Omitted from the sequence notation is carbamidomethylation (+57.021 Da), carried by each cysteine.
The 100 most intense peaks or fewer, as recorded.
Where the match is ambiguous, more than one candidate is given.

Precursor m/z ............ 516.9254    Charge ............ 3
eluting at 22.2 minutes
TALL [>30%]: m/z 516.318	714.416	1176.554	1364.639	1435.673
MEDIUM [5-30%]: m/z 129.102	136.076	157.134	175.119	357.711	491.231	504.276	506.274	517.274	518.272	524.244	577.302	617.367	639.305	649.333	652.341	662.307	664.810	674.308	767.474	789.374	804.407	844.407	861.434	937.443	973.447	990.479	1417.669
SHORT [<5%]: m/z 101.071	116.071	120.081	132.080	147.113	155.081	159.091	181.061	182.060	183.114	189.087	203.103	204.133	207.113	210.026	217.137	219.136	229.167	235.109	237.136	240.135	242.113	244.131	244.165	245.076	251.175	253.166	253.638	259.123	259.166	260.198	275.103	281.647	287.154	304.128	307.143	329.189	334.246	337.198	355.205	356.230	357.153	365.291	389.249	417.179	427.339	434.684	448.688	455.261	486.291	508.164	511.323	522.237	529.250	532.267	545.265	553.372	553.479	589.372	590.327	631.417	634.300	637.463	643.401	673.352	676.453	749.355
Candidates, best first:
* LASTWEGIEACRR [confident, 99%]
Calculated monoisotopic mass: 1547.7515 Da; Precursor mass error: +1.9 ppm; Share of listed intensity explained: 53%; Bond coverage: 9 of 12; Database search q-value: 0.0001; Protein: Transaldolase (CHLRE_01g032650v5, A0A2K3E6V1); Protein's organism: Chlamydomonas reinhardtii; Order taken from the database: I8-E9, A10-R12
Peaks accounted for: a2 157.134 | Imm-W 159.091 | y1 175.119 | int. ST 189.087 | a3 244.165 | y4++ 281.647 | int. TWE 417.179 | y4-NH3 545.265 | y10++ 639.305 | y5-NH3 674.308 | y6 804.407 | y7-NH3 844.407 | y7 861.434 | y8-NH3 973.447 | y8 990.479 | y9 1176.554 | y11 1364.639 | y12-H2O 1417.669 | y12 1435.673

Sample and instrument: Taxon: Chlamydomonas reinhardtii. Cleavage enzyme: trypsin. Mass spectrometer used: Q Exactive HF.